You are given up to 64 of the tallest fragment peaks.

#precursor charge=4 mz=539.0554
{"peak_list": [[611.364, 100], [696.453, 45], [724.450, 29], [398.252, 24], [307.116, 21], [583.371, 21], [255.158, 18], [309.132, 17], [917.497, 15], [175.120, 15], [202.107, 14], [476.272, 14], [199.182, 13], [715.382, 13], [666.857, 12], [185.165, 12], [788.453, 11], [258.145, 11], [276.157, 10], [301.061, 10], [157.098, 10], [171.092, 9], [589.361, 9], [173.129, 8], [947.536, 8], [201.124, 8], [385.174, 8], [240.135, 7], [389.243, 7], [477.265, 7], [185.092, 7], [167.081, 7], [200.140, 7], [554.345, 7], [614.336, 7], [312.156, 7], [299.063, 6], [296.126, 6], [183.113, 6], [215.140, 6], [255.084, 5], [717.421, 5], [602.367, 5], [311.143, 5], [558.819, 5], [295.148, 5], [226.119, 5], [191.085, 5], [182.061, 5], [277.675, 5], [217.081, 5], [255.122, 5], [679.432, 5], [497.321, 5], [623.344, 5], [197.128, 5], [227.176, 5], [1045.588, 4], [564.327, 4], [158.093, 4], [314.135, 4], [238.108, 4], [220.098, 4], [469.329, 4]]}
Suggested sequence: RLQVGGLPSEAKEAQISLEK
Assignment confidence: secure
Alternatives: none
Calculated mass: 2152.1852 Da; Mass error: +3.4 ppm; Explained intensity: 66%; Protein: ATP synthase epsilon chain (atpC, A0A0K2G708); Residues: 104-123; Organism: Nitrospira moscoviensis
Fragment assignments:
int(VG): 157.10
int(PS-H2O): 167.08
int(IS-CO): 173.13
int(IS-H2O): 183.11
int(PS): 185.09
int(AK): 200.14
int(IS): 201.12
int(SE): 217.08
y2-H2O+: 258.15
y2+: 276.16
b5++: 277.68
int(PSE-H2O): 296.13
int(PSE): 314.14
int(PSEA): 385.17
y3+: 389.24
b3+: 398.25
a4+: 469.33
y4+: 476.27
y13+++: 477.27
b4+: 497.32
b5+: 554.35
y10++: 558.82
a6+: 583.37
y5+: 589.36
b6+: 611.36
y11-H2O++: 614.34
y11++: 623.34
y12++: 666.86
a7+: 696.45
y13++: 715.38
y6+: 717.42
b7+: 724.45
y7+: 788.45
y8+: 917.50
y9+: 1045.59

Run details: The biological material was derived from Nitrospira moscoviensis. Sample details: strain: M-1; genome: NZ_CP011801.1; material: cells; medium: NOB mineral salts medium with nitrite; setting: membrane bioreactor, steady state; extract: membrane protein fraction (DDM solubilised). The protease here was trypsin. MS used: Q Exactive.